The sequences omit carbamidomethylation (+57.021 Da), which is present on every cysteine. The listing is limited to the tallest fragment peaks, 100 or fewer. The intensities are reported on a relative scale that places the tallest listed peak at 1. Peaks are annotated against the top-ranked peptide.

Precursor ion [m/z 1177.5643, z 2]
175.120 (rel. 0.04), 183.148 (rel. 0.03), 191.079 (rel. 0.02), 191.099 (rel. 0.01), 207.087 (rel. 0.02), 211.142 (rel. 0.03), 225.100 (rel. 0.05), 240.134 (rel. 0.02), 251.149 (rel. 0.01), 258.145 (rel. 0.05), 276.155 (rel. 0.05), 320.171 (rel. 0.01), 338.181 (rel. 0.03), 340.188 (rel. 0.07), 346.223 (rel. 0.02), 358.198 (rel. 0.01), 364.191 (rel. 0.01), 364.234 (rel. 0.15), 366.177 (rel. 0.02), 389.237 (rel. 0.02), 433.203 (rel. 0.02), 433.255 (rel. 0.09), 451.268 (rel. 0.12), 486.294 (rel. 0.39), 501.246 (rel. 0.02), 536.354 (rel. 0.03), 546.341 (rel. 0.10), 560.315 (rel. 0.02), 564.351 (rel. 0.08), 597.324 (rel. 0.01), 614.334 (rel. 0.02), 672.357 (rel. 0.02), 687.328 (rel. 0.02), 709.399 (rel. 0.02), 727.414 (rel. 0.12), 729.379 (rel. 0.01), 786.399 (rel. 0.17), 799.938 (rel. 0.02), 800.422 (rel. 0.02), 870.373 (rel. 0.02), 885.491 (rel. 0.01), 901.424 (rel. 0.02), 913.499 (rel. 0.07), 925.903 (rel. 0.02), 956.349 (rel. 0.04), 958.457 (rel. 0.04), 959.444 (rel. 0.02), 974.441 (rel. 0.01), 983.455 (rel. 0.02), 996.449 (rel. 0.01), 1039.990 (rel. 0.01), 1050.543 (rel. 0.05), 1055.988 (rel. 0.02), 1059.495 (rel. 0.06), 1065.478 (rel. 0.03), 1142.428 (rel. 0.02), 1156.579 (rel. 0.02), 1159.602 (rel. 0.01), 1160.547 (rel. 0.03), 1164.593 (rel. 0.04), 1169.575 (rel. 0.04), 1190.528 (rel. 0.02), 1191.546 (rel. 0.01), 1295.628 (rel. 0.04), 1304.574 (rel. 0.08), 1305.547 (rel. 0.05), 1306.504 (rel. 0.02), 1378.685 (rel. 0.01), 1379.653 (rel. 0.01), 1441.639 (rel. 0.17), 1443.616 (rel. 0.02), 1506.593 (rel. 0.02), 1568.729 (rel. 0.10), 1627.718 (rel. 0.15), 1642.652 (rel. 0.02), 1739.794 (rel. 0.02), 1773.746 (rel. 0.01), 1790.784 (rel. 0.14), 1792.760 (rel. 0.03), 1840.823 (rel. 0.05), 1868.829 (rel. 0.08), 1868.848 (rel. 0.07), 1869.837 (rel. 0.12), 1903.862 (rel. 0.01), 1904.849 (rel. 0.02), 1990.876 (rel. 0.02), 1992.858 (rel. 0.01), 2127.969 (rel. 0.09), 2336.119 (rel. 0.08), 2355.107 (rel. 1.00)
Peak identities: 276.16 (y(2) +EK); 389.24 (y(3) +L); 486.29 (y(4) +P); 672.36 (y(6) +GE); 729.38 (y(7) +G); 786.40 (y(8) +G); 901.42 (y(9) +D); 958.46 (y(10) +G); 1059.50 (y(11) +T); 1190.53 (y(12) +M); 1304.57 (y(13) +N); 1441.64 (y(14) +H); 1627.72 (y(15) +W); 1790.78 (y(16) +Y); 1903.86 (y(17) +I); 1990.88 (y(18) +S); 2127.97 (y(19) +H); 364.23 (b(3) +ILH); 451.27 (b(4) +S); 564.35 (b(5) +I); 727.41 (b(6) +Y); 913.50 (b(7) +W); 1050.54 (b(8) +H); 1164.59 (b(9) +N); 1295.63 (b(10) +M); 1568.73 (b(13) +TGD); 1739.79 (b(16) +GGG); 1868.85 (b(17) +E); 983.46 (b(18)^2 +P); 1039.99 (b(19)^2 +L); 258.15 (y(2)-18); 597.32 (y(5)-18); 1773.75 (y(16)-17); 346.22 (b(3)-18); 433.26 (b(4)-18); 546.34 (b(5)-18); 709.40 (b(6)-18); 1378.69 (b(11)-18); 1379.65 (b(11)-17); 974.44 (b(18)-18^2); 536.35 (a(5)); 183.15 (internal-PL-28); 207.09 (internal-HS-18); 211.14 (internal-PL); 225.10 (internal-HS); 251.15 (internal-LH); 320.17 (internal-LHS-18); 338.18 (internal-LHS); 340.19 (internal-EPL); 501.25 (internal-HSIY); 1869.84 (b(17) isotope); 1904.85 (y(17) isotope)
Peptide call: ILHSIYWHNMTGDGGGEPLEK
ID confidence: near certain
Modified residues: none
Share of listed intensity explained: 62%
Bonds covered: 18 of 20
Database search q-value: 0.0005
From protein: Superoxide dismutase (sodF1, A0ABY3Z643)
Location: 74-94
Taxon: Streptomyces rimosus

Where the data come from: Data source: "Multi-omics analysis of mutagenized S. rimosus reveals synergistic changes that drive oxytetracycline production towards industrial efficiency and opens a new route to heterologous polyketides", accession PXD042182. This sample is of Streptomyces rimosus subsp. rimosus origin. Recorded for this sample: material: cells. Digestion protease: trypsin. For these measurements the instrument was Q Exactive HF. Fragment m/z values are singly charged equivalents where a charge could be assigned, and as recorded otherwise.